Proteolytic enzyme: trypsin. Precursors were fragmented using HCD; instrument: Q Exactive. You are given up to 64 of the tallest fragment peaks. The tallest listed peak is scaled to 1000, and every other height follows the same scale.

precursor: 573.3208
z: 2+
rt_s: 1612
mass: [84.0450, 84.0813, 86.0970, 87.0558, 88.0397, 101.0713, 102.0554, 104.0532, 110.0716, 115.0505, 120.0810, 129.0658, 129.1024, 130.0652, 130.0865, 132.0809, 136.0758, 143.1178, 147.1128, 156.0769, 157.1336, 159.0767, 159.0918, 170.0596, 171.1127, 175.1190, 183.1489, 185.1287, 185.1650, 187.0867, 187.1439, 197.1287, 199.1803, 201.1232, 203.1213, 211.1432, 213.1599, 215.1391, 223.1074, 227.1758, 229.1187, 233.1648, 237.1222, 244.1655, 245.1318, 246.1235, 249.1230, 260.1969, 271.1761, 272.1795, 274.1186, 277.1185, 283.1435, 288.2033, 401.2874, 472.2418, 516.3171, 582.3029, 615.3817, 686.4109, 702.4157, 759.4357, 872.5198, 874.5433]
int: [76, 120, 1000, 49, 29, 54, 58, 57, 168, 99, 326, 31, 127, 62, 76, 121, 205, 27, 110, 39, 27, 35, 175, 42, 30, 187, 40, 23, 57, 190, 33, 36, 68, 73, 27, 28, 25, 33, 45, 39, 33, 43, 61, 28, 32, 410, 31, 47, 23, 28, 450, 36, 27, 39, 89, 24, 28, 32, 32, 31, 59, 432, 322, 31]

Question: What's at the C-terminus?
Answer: Arginine (R).

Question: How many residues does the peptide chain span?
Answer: The peptide has 10 residues.

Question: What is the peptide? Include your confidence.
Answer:
#1 SWIGSVDILR [99%]

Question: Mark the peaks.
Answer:
86.0970: Imm-L/I
88.0397: Imm-D
143.1178: int IG-CO
159.0918: Imm-W
171.1127: int IG
175.1190: y1
199.1803: int IL-CO
201.1232: int DI-CO
227.1758: int IL
229.1187: int DI
246.1235: a2
271.1761: y2-NH3
274.1186: b2
288.2033: y2
401.2874: y3
516.3171: y4
615.3817: y5
702.4157: y6
759.4357: y7
872.5198: y8